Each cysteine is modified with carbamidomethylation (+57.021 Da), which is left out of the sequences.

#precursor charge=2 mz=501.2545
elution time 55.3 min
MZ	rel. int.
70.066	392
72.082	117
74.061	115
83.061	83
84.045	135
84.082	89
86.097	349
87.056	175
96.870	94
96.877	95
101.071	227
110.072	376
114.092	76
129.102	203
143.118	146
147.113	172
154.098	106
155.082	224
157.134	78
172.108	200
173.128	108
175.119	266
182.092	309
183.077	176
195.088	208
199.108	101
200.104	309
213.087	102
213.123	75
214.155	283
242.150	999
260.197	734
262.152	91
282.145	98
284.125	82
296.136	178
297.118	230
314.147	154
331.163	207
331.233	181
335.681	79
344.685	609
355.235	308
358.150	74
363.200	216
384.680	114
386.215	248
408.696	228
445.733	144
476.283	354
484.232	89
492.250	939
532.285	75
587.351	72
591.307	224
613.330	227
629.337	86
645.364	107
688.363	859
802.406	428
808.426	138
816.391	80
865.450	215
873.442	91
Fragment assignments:
y(1) +R 175.119
y(2) +S 262.152
y(3) +T 363.200
y(4) +L 476.283
y(5) +D 591.307
y(6) +P 688.363
y(6)++ 344.685
y(7) +N 802.406
y(8) +A 873.442
b(2) +QA 200.104
b(3) +N 314.147
y(6)-H2O++ 335.681
b(2)-H2O 182.092
b(2)-NH3 183.077
b(3)-H2O 296.136
b(3)-NH3 297.118
a(1) 101.071
a(2) 172.108
parent-H2O++ 492.250
internal-PD 213.087
Imm-P 70.066
Imm-T 74.061
Imm-Q-NH3 84.045
Imm-L/I 86.097
Imm-N 87.056
Best match: QANPDLTSR
Probability: 99%
Alternative assignments: -
Modifications: none
Elemental formula: C40H68N14O16
Theoretical neutral mass: 1000.4938 Da
Mass error: +0.7 ppm
Share of listed intensity explained: 50%
Backbone bonds with an ion: 8 of 8
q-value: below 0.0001
Observed mass: 1000.494 Da
Order taken from the database: none
Further peaks fit a co-eluting peptide: HGYLVGSNR, charge 2, m/z 501.76; its peaks: b(2) 195.088, b(3) 358.150, y(5) 532.285, y(6) 645.364, y(7) 808.426, y(8) 865.450

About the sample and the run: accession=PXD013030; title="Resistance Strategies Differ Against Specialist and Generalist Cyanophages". The sample: organism: Synechococcus; treatment: cyanophage infection. The proteins had been digested by trypsin. Which instrument and fragmentation? Q Exactive and HCD.